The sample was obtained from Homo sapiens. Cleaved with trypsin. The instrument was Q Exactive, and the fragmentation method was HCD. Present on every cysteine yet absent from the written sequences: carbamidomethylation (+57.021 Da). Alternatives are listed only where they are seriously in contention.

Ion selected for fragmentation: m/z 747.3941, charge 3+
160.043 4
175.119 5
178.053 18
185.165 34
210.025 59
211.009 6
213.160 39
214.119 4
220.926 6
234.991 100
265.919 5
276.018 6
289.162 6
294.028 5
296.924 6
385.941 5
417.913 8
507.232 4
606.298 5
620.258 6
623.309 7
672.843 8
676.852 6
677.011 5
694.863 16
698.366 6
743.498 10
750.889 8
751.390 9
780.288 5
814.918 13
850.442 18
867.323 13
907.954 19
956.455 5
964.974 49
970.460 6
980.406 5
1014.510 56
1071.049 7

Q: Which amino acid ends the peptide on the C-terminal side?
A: The residue is arginine (R).

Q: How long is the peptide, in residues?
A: Length: 19 residues.

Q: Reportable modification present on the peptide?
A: Yes. What should be reported: formylation on K8.

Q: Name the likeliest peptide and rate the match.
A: VLVNDAQK[+27.9949]VTEGQQERLER
Estimated probability: 85%
Alternatives: nothing close

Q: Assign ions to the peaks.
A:
y1 175.12
a2 185.17
b2 213.16
int VN 214.12
y10(2+) 623.31
y11(2+) 672.84
y12(2+) 750.89
y12(2+) isotope 751.39
y13(2+) 814.92
y14(2+) 850.44
y15(2+) 907.95
y16-17(2+) 956.46
y16(2+) 964.97
y17(2+) 1014.51
y18(2+) 1071.05

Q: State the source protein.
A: Transcription intermediary factor 1-beta (TRIM28, Q13263), residues 312 to 330.

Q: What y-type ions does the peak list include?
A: y1, y10, y11, y12, y13, y14, y15, y16, y17 and y18.